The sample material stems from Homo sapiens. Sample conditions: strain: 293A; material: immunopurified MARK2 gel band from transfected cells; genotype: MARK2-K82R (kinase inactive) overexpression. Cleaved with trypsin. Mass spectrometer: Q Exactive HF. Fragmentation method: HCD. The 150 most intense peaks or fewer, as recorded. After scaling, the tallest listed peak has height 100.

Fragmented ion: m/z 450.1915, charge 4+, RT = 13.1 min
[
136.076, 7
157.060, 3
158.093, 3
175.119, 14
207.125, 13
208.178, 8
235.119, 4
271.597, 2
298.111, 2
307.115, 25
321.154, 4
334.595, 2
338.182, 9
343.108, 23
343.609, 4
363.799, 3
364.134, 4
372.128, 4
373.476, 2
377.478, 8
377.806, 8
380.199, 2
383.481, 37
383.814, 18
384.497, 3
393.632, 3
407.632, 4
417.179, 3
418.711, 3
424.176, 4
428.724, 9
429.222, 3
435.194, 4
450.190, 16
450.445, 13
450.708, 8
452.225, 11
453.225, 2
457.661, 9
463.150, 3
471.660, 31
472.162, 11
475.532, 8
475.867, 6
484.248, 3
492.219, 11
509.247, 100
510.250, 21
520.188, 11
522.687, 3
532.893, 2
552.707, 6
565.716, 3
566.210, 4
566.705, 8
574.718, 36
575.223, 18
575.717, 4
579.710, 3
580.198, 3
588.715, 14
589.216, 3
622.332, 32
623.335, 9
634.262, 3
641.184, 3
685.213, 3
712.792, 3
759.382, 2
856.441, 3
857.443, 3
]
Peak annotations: 136.076 imm(Y), 158.093 y(1)-NH3, 175.119 y(1), 207.125 int. PH-CO, 235.119 int. PH, 321.154 y(2)-NH3, 338.182 y(2), 380.199 y(6)++, 428.724 y(7)++, 429.222 y(7)++ iso1, 435.194 y(3)-NH3, 450.190 p++++, 450.445 p++++ iso1, 452.225 y(3), 453.225 y(3) iso1, 475.532 y(12)+++, 475.867 y(12)+++ iso1, 492.219 y(4)-NH3, 509.247 y(4), 510.250 y(4) iso1, 532.893 y(14)+++, 579.710 b(11)-H2O++, 580.198 b(11)-NH3++, 588.715 b(11)++, 589.216 b(11)++ iso1, 622.332 y(5), 623.335 y(5) iso1, 685.213 b(7), 712.792 y(12)++, 759.382 y(6), 856.441 y(7), 857.443 y(7) iso1
Hits: {"NSATSADEQPHIGNYR with a calcium ion in place of two protons (+37.947 Da) (unlocalised)": "90%"}
Observed mass: 1796.737 Da